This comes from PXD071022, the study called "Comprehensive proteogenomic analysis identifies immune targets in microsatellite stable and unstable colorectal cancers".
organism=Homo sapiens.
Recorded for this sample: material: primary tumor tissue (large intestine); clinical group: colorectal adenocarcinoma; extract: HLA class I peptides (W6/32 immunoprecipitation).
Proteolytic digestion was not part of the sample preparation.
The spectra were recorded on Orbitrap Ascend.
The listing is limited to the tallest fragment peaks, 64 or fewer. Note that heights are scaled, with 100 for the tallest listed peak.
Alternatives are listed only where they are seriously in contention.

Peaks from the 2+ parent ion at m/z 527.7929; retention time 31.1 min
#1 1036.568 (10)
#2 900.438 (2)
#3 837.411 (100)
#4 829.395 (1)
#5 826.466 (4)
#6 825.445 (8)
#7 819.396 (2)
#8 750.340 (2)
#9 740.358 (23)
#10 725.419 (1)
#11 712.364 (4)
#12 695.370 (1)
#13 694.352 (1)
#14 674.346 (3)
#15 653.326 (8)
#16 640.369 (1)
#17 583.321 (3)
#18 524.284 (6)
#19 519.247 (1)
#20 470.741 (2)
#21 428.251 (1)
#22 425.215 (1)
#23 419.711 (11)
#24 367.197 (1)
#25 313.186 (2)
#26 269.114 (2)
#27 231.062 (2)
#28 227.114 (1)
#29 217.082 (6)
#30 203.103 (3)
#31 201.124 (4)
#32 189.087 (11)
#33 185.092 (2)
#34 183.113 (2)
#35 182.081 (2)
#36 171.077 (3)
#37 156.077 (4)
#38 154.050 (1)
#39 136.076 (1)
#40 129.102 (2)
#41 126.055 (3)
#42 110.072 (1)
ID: EVTSKLKSY
Assignment confidence: probable, 90%
Precursor mass error: +0.6 ppm
Intensity explained: 7%
Bonds covered: 4 of 8
Protein's organism: Homo sapiens
Neutral mass: 1053.571 Da
Fragment matches:
826.466 → y7+
201.124 → a2+
269.114 → y2+
182.081 → y1+
725.419 → y6+
428.251 → b8-H2O++
136.076 → Y immonium
640.369 → b6-H2O+
Probable co-eluting peptide: SEPSEVRSY (2+, m/z 527.25): b2+ 217.082, y3+ 425.215, y4+ 524.284, y5+ 653.326, y6+ 740.358, y7+ 837.411